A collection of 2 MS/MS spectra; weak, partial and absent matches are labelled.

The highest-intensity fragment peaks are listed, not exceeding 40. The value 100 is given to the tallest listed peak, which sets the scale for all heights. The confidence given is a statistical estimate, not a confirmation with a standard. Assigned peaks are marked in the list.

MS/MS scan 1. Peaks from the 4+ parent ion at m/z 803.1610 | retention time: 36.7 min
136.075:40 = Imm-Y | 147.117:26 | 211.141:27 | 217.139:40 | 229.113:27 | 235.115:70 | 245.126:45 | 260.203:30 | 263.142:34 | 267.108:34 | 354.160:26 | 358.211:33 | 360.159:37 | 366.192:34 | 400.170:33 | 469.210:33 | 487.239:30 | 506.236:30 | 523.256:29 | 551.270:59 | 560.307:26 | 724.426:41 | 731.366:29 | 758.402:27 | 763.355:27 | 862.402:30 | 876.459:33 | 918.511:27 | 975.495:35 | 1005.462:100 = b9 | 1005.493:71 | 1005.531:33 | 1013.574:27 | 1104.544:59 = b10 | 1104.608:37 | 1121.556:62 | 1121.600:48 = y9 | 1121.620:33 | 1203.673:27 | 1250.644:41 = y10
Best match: NAVEHPDIEVVAVNDPFIEPHYAVYMLK, probability 60%
Neutral mass: 3208.615 Da

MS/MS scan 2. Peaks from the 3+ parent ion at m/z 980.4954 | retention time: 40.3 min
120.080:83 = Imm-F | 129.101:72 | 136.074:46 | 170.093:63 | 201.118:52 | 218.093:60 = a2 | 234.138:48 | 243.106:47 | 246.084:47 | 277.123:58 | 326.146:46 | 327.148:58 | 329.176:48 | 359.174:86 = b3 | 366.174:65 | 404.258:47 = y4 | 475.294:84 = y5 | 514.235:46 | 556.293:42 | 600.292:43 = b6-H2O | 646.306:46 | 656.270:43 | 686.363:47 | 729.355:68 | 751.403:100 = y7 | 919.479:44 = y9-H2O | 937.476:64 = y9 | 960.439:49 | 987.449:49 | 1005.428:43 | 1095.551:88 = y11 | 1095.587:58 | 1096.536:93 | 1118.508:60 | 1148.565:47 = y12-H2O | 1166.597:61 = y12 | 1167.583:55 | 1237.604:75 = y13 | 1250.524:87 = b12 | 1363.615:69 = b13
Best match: NMITGTSQADC[+57.0215]AILIIAAGTGEFEAGISK, probability 90%
Modifications: carbamidomethylation on C11
Formula: C125H207N33O44S2
Mass error: +7.7 ppm
Cleavages seen: 10 of 28
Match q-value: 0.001
Neutral mass: 2938.464 Da
Order not shown by the fragments: N1-I3, T4-A12, G19-T20, G21-E22, F23-E24, G26-K29

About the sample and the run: Protein digestion was performed with trypsin.